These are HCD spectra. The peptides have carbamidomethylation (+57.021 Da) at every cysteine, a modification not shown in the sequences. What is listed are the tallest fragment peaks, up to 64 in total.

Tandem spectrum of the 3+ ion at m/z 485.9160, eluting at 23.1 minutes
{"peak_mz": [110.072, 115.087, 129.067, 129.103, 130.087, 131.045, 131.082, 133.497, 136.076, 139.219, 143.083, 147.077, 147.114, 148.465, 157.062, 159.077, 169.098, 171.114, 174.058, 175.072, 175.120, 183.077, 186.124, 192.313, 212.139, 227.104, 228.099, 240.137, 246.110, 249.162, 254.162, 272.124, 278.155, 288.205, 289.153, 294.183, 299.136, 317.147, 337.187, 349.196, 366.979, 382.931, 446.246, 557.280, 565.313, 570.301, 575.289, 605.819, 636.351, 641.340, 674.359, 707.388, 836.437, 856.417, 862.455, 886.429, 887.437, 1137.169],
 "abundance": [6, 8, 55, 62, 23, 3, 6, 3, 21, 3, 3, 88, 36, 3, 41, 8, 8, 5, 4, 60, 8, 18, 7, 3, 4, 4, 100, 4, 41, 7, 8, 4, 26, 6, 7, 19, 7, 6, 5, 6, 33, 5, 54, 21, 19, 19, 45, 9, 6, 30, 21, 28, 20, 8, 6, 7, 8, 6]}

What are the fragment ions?
mz,ion
115.087,internal-AA-CO
129.103,y1-H2O
130.087,y1-NH3
131.082,internal-SA-CO
143.083,internal-AA
147.077,a2
147.114,y1
157.062,b2-H2O
159.077,internal-SA
169.098,internal-AP
175.072,b2
227.104,internal-EP
228.099,b3-H2O
240.137,internal-AAP
246.110,b3
254.162,internal-PR
278.155,y2
289.153,a4
299.136,b4-H2O
317.147,b4
349.196,y3
446.246,y4
557.280,y5-H2O
565.313,internal-PRPVD
570.301,b6
575.289,y5
605.819,y11²⁺
641.340,y12²⁺

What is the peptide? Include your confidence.
SSAAPRPVDEPAMK, 98%